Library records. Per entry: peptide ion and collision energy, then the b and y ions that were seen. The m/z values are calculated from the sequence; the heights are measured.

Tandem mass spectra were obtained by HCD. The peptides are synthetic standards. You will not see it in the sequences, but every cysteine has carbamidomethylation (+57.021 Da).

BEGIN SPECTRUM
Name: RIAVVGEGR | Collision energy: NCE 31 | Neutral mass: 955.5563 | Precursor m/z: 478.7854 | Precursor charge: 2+
mass/charge Intensity   label
-----------------------------------
175.119     19          y(1)
232.140     100         y(2)
270.192     2           b(2)
341.230     2           b(3)
418.204     7           y(4)
440.298     13          b(4)
517.273     11          y(5)
539.366     19          b(5)
596.388     17          b(6)
616.341     8           y(6)
687.378     32          y(7)
725.430     81          b(7)
782.452     19          b(8)
800.462     52          y(8)
END SPECTRUM

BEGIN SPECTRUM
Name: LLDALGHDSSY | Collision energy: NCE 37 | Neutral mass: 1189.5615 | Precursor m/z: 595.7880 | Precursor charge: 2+
mass/charge Intensity   label
-----------------------------------
182.081     100         y(1)
227.175     69          b(2)
269.113     23          y(2)
342.202     65          b(3)
413.239     14          b(4)
608.231     70          y(5)
665.253     78          y(6)
778.337     33          y(7)
835.431     11          b(8)
849.374     27          y(8)
922.463     4           b(9)
964.401     47          y(9)
1077.485    14          y(10)
END SPECTRUM

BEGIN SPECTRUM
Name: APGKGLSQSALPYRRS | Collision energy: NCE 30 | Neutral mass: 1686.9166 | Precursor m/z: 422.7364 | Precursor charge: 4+
mass/charge Intensity   label
-----------------------------------
169.097     6           b(2)
317.179     6           y(8)+++
339.688     10          y(5)++
396.230     12          y(6)++
431.748     35          y(7)++
475.264     100         y(8)++
476.265     16          b(14)+++
488.276     9           y(13)+++
507.283     36          y(14)+++
539.294     34          y(9)++
539.634     64          y(15)+++
582.810     30          y(10)++
639.352     9           y(11)++
667.862     91          y(12)++
731.910     6           y(13)++
760.421     28          y(14)++
END SPECTRUM

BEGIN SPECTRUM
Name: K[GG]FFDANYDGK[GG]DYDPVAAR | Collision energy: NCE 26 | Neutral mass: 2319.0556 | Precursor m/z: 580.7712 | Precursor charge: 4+
mass/charge Intensity   label
-----------------------------------
175.119     7           y(1)
246.156     6           y(2)
257.161     77          y(5)++
314.674     5           y(6)++
317.193     61          y(3)
326.658     2           b(4)++
390.214     12          b(2)
416.262     25          y(4)
419.198     3           b(6)++
500.730     2           b(7)++
513.314     100         y(5)
537.282     9           b(3)
574.788     5           y(9)++
603.299     15          y(10)++
628.341     13          y(6)
652.309     16          b(4)
660.813     17          y(11)++
707.823     2           b(10)++
723.346     29          b(5)
742.344     12          y(12)++
765.336     7           b(11)++
791.405     5           y(7)
799.366     3           y(13)++
837.389     38          b(6)
846.868     4           b(12)++
904.382     24          b(13)++
906.432     14          y(8)
952.908     2           b(14)++
1000.452    5           b(7)
1115.479    2           b(8)
END SPECTRUM

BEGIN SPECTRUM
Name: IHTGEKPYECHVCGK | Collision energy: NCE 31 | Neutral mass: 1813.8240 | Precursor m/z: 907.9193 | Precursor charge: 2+
mass/charge Intensity   label
-----------------------------------
204.134     5           y(2)
251.150     94          b(2)
352.198     34          b(3)
364.165     74          y(3)
463.233     23          y(4)
538.262     27          b(5)
600.292     10          y(5)
639.292     4           y(10)++
666.357     31          b(6)
676.806     10          b(11)++
726.340     11          b(12)++
732.324     6           y(12)++
760.323     19          y(6)
782.848     52          y(13)++
806.356     22          b(13)++
834.867     11          b(14)++
851.377     57          y(14)++
889.365     10          y(7)
1052.429    5           y(8)
1055.516    9           b(9)
1149.482    100         y(9)
1215.546    8           b(10)
1277.577    22          y(10)
1352.605    11          b(11)
1406.619    5           y(11)
1451.674    27          b(12)
1463.641    28          y(12)
1564.688    45          y(13)
END SPECTRUM

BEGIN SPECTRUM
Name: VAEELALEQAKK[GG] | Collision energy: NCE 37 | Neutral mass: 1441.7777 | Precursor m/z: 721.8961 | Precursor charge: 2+
mass/charge Intensity   label
-----------------------------------
171.113     92          b(2)
261.156     5           y(1)
300.155     48          b(3)
389.251     96          y(2)
415.740     1           y(6)++
429.198     29          b(4)
460.288     66          y(3)
542.282     8           b(5)
572.322     5           y(9)++
588.346     37          y(4)
613.319     9           b(6)
717.389     68          y(5)
726.403     3           b(7)
830.473     77          y(6)
901.510     100         y(7)
1014.594    38          y(8)
1143.637    16          y(9)
1272.679    9           y(10)
1343.717    4           y(11)
END SPECTRUM

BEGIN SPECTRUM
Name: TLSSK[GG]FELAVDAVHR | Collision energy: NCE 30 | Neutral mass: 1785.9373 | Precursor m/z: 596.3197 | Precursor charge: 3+
mass/charge Intensity   label
-----------------------------------
175.119     19          y(1)
215.139     47          b(2)
241.645     4           y(4)++
299.159     6           y(5)++
302.171     5           b(3)
312.178     15          y(2)
348.693     15          y(6)++
384.212     9           y(7)++
411.246     18          y(3)
440.754     6           y(8)++
482.283     34          y(4)
510.772     5           b(8)++
578.809     5           y(10)++
597.310     100         y(5)
631.341     5           b(5)
653.338     4           b(11)++
696.379     58          y(6)
699.878     10          y(11)++
738.391     5           b(13)++
743.394     11          y(12)++
767.416     54          y(7)
778.409     13          b(6)
786.910     77          y(13)++
880.500     25          y(8)
907.452     14          b(7)
1009.543    20          y(9)
1020.536    6           b(8)
1091.573    12          b(9)
1156.611    18          y(10)
END SPECTRUM

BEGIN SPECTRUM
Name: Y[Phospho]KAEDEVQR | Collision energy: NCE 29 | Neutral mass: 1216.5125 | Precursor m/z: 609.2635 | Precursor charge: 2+
mass/charge Intensity   label
-----------------------------------
175.119     11          y(1)
303.178     7           y(2)
372.132     38          b(2)
402.246     10          y(3)
443.169     11          b(3)
487.749     27          y(8)++
531.289     26          y(4)
572.212     8           b(4)
646.315     22          y(5)
687.239     13          b(5)
775.358     39          y(6)
816.281     5           b(6)
846.395     100         y(7)
915.350     4           b(7)
1043.408    4           b(8)
END SPECTRUM

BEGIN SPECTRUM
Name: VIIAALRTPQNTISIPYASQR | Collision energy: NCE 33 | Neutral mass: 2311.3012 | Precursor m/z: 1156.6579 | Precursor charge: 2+
mass/charge Intensity   label
-----------------------------------
175.119     66          y(1)
213.160     40          b(2)
303.178     9           y(2)
326.244     22          b(3)
390.210     15          y(3)
397.281     24          b(4)
461.247     10          y(4)
468.318     27          b(5)
581.402     10          b(6)
721.363     95          y(6)
737.503     34          b(7)
834.447     14          y(7)
838.551     26          b(8)
866.460     9           y(15)++
921.479     24          y(8)
923.003     7           y(16)++
1034.563    17          y(9)
1135.611    40          y(10)
1177.705    11          b(11)
1249.654    11          y(11)
1391.837    10          b(13)
1474.765    100         y(13)
1478.869    14          b(14)
1575.812    51          y(14)
1591.953    60          b(15)
END SPECTRUM